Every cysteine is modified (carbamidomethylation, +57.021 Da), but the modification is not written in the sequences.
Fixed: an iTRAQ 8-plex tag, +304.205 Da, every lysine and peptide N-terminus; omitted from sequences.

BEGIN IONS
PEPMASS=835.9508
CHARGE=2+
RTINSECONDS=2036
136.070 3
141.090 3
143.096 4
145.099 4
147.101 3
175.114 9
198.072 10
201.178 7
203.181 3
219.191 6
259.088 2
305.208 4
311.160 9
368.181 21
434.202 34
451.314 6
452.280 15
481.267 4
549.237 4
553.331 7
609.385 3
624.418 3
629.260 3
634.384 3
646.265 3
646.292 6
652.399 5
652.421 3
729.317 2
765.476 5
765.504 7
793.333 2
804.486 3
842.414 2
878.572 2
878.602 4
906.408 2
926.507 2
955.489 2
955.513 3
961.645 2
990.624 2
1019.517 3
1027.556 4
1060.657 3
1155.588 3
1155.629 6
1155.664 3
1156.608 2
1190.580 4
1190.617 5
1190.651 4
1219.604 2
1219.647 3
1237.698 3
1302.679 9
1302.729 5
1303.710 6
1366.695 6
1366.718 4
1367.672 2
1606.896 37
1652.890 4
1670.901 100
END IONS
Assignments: y4 = 434.202, y5 = 549.237, y6 = 646.292, y7 = 793.333, y8 = 906.408, y11 = 1219.604, b1 = 452.280, b2 = 553.331, b3 = 652.399, b4 = 765.476, b5 = 878.572, b8 = 1237.698, y6-NH3 = 629.260, y7-CH4SO = 729.317, y9-CH4SO = 955.489, b3-H2O = 634.384, b8-H2O = 1219.647
Peptide: FTVLLM[Oxidation]PN[Deamidated]GSDR
Probability correct: 99%
Other contenders: none close
Modified residues: oxidation on M6 and deamidation on N8
Chemical formula: C66[13C]7H119N18[15N]O23S
Monoisotopic mass: 1669.8652 Da
Precursor mass error: +13.1 ppm
Matched intensity: 23%
Backbone bonds with an ion: 8 of 11
Observed mass: 1669.887 Da
Order not shown by the fragments: G9-R12

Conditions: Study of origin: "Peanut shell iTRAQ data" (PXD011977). Sample origin: Arachis hypogaea. Sample conditions: run type: fraction series; material: shell; extract: high-pH reversed-phase peptide fraction; itraq channels: mixed treatment conditions. Proteins were proteolysed with trypsin. MS instrument: TripleTOF 5600.